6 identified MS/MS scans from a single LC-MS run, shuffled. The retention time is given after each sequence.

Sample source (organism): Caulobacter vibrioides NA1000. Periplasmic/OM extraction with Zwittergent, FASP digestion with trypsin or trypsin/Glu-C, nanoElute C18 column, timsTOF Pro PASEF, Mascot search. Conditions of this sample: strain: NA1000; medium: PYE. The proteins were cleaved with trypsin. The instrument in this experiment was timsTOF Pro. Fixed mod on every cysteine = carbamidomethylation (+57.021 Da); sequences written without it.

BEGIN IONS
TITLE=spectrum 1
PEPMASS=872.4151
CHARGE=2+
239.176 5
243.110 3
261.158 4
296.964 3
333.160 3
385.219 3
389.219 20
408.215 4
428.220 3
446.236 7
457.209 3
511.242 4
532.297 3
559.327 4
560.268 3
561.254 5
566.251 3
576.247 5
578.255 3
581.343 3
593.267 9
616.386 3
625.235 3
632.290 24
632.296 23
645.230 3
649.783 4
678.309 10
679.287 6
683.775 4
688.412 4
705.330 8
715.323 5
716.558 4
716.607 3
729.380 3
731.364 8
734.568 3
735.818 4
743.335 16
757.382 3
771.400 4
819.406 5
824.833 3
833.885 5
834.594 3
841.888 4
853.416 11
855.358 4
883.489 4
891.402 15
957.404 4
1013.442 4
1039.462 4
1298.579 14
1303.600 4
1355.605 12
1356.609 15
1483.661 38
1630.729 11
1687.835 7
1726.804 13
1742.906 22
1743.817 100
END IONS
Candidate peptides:
1. LFQGPYFCVAQEER	very high, 99%
Peaks accounted for:
parent	1743.817
y12	1483.661
y5	632.296
b3	389.219
y7	891.402
y11 isotope	1356.609
y10	1298.579
y11	1355.605
b7	853.416
y13	1630.729
y11++	678.309
y6	731.364
b4	446.236
y4	561.254
b2	261.158
y10++	649.783
b8	1013.442
b4-H2O	428.220
Eluted at 40.8 min

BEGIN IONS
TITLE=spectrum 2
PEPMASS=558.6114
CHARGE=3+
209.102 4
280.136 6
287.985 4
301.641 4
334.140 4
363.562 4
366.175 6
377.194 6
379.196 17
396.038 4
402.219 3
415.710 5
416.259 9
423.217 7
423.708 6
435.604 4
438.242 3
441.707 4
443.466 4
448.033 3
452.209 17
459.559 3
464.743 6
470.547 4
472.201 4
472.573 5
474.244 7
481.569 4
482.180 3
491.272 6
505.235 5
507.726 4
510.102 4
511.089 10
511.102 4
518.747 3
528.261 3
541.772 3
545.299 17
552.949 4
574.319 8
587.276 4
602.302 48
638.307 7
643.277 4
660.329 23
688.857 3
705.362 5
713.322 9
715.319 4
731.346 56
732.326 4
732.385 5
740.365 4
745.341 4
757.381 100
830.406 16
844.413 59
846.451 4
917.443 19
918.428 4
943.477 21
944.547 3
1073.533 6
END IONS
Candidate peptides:
1. AHAPPQEVSPDEALGR	very high, 99%
Peaks accounted for:
y7	757.381
y8	844.413
b7	731.346
b6	602.302
y6	660.329
y9	943.477
b9	917.443
y7++	379.196
y5	545.299
int(PPQE)	452.209
b8	830.406
y4	416.259
int(PPQEVS)	638.307
b5	474.244
b7++	366.175
b4	377.194
b3	280.136
b8++	415.710
b2	209.102
Eluted at 23.0 min

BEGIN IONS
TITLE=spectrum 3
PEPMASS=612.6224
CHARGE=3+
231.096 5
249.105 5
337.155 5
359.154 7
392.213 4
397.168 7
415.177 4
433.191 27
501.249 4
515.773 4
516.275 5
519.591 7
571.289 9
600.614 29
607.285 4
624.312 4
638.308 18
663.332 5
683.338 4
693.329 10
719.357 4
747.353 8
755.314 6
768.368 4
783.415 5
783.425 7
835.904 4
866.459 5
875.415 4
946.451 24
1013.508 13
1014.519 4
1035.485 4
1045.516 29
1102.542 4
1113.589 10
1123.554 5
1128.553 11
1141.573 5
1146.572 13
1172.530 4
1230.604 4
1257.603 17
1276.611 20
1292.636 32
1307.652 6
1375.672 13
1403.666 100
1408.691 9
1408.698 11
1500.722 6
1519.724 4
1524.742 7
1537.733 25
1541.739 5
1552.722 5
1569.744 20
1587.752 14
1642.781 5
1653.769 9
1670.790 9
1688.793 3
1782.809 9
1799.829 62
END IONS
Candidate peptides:
1. FDPHLHQAVTEQPSTE	very high, 99%
Peaks accounted for:
b12	1403.666
b9	1045.516
y4	433.191
b8	946.451
b14-H2O	1569.744
b11++	638.308
b11-H2O	1257.603
b14	1587.752
b10	1146.572
a12	1375.672
b10-H2O	1128.553
b12-H2O++	693.329
b15-H2O	1670.790
b6	747.353
int(TEQ)	359.154
b13	1500.722
y2-H2O	231.096
y2	249.105
y4-H2O	415.177
b7	875.415
b15-H2O++	835.904
a6	719.357
b15	1688.793
Eluted at 23.2 min

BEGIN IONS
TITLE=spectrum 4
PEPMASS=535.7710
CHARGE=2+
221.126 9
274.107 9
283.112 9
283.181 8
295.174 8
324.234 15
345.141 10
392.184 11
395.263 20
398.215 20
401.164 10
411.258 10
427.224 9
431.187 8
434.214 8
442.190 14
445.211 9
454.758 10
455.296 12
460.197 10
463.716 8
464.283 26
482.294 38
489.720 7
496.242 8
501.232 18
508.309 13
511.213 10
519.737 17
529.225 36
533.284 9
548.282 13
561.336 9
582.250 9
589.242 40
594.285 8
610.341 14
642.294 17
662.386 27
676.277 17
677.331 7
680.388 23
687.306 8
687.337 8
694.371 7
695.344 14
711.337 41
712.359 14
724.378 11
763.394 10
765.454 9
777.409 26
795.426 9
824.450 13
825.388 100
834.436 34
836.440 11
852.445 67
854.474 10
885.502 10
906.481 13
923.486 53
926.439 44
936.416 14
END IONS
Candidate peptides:
1. APLLSPTDGAE	high, 90%
2. PALLSPTDGAE	very low, 5%
Two adjacent residues could be the other way round.
Peaks accounted for under the best match:
b9	852.445
b10	923.486
y6	589.242
b5	482.294
b9-H2O	834.436
b7-H2O	662.386
b5-H2O	464.283
b8-H2O	777.409
b7	680.388
b4	395.263
y7	676.277
int(PTDGA)	442.190
a9	824.450
int(PLLSP)	508.309
int(SPTD)	401.164
int(PLLS)	411.258
int(TDGA)	345.141
b8	795.426
b6-H2O	561.336
Eluted at 29.8 min

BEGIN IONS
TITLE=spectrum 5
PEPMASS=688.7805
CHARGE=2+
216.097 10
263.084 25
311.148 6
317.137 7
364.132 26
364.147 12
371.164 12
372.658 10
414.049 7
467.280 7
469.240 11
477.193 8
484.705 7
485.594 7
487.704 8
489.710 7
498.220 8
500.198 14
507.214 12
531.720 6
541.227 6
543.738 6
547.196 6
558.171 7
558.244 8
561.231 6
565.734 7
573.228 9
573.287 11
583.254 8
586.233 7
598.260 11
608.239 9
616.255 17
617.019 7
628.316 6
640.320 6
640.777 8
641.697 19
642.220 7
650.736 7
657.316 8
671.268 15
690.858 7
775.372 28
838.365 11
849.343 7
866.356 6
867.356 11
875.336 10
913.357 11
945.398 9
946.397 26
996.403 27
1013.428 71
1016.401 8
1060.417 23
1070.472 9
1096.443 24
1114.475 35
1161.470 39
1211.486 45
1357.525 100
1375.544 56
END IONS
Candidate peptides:
1. TNTDDRYFTDE	very high, 99%
Peaks accounted for:
b8	1013.428
b10-H2O	1211.486
y9	1161.470
b9	1114.475
b8-NH3	996.403
y3	364.132
y2	263.084
b9-H2O	1096.443
y8	1060.417
b8++	507.214
int(FTD)	364.147
a7	838.365
b2	216.097
y7	945.398
b8-H2O++	498.220
b7-NH3	849.343
b7	866.356
b5	547.196
Eluted at 22.8 min

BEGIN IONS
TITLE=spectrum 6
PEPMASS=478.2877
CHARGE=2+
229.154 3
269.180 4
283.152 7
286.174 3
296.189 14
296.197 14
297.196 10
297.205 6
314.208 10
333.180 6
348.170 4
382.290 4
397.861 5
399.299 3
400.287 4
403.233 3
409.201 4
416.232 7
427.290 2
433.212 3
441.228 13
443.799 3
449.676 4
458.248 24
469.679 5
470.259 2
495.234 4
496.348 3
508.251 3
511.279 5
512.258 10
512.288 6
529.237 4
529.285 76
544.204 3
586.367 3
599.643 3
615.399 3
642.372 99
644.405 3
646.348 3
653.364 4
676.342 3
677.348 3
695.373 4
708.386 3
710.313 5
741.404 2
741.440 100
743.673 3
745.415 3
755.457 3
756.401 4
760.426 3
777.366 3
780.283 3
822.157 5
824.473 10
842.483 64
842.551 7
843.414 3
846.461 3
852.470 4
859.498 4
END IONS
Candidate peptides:
1. ITVIAPWR	very high, 99%
Peaks accounted for:
y6	741.440
y5	642.372
y4	529.285
y7	842.483
y3	458.248
b3-H2O	296.197
y3-NH3	441.228
b3	314.208
y4-NH3	512.258
y7-H2O	824.473
y4-H2O	511.279
b4	427.290
Eluted at 39.4 min